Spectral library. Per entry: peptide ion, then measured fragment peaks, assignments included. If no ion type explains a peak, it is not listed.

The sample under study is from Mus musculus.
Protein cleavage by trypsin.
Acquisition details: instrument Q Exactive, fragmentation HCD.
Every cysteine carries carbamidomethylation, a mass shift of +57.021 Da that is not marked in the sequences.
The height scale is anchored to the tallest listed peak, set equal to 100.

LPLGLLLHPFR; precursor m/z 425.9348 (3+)
110.0710 = 68 (imm H)
120.0802 = 15 (imm F)
175.1178 = 27 (y1)
183.1483 = 57 (a2)
210.1217 = 9 (y3++)
211.1431 = 24 (b2)
268.1644 = 21 (PLG internal)
278.6518 = 20 (y4++)
284.1953 = 36 (LGL internal)
381.2477 = 16 (b4)
388.2401 = 25 (y10+++)
402.2106 = 15 (y3-NH3)
419.2383 = 100 (y3)
476.7874 = 19 (y8++)
494.3317 = 17 (b5)
533.3299 = 12 (y9++)
556.2964 = 52 (y4)
669.3815 = 40 (y5)
782.4665 = 26 (y6)
952.5668 = 24 (y8)
Probability: 0.99